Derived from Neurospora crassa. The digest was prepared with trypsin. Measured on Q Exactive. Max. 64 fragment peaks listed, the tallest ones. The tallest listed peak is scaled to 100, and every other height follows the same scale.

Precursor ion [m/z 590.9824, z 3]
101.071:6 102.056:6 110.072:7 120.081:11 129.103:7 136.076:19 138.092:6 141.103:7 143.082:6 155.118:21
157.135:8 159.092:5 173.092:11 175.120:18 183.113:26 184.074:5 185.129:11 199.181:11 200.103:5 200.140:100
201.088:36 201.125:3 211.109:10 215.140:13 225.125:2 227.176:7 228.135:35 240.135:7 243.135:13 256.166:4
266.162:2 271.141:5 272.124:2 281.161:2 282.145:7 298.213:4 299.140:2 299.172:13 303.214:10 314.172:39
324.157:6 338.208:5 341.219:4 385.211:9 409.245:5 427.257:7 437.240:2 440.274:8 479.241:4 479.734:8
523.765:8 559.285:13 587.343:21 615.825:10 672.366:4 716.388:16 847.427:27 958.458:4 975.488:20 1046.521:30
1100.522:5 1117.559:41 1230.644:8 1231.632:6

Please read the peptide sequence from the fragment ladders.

The precursor has m/z 590.9824 and charge 3+, which gives a neutral mass of 1769.925 Da.

y fragments, read from the C-terminus, starting with one water and one proton (19.018):
y1 175.120: +156.102 = R
y2 303.214: +128.094 = K
y3 440.274: +137.060 = H
y4 587.343: +147.069 = F
y5 716.388: +129.045 = E
y6 847.427: +131.039 = M
y7 975.488: +128.061 = Q
y8 1046.521: +71.033 = A
y9 1117.559: +71.038 = A
y10 1230.644: +113.085 = L/I
From the final y ion to the whole peptide (MH+): 540.29 = a gap that this step does not resolve

The b series goes from the N-terminus, and its starting value is a proton (1.007):
b2 228.135: +227.128 = possibly A + R, or L/I + N, or Q + V (order not shown)
b3 299.172: +71.037 = A

Given the precursor mass, the b ion at 299.172 and the y ion at 1230.644 break bonds that are 242.12 apart: possibly E + L/I, or K + N (order not shown)

That gives <227.128>A<242.12>LAAQMEFHKR; these steps do not settle the rest. Leu and Ile weigh the same, so both are written L.

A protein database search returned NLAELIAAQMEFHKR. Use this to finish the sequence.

NL accounts for the 227.128 gap (calc. 227.127).
EL accounts for the 242.12 gap (calc. 242.127).
Whole peptide: calculated 1769.925 Da, measured 1769.925.

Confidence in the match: high, 99%
Assigned peaks: {"imm. Q": 101.071, "imm. E": 102.056, "imm. H": 110.072, "imm. F": 120.081, "AA internal": 143.082, "LA-CO internal": 157.135, "AE-CO internal": 173.092, "y1": 175.120, "LA internal": 185.129, "LI-CO internal": 199.181, "AQ internal": 200.103, "a2": 200.140, "AE internal": 201.088, "b2-NH3": 211.109, "EL-CO internal": 215.140, "EL-H2O internal": 225.125, "LI internal": 227.176, "b2": 228.135, "EL internal": 243.135, "IAA internal": 256.166, "HK internal": 266.162, "AAQ internal": 271.141, "b3-H2O": 281.161, "b3-NH3": 282.145, "LIA internal": 298.213, "b3": 299.172, "y2": 303.214, "LAE internal": 314.172, "LAEL internal": 427.257, "y3": 440.274, "y7-H2O²⁺": 479.241, "y7-NH3²⁺": 479.734, "y8²⁺": 523.765, "y9²⁺": 559.285, "y4": 587.343, "y10²⁺": 615.825, "y11²⁺": 672.366, "y5": 716.388, "y6": 847.427, "y7-NH3": 958.458, "y7": 975.488, "y8": 1046.521, "y9": 1117.559, "y10": 1230.644}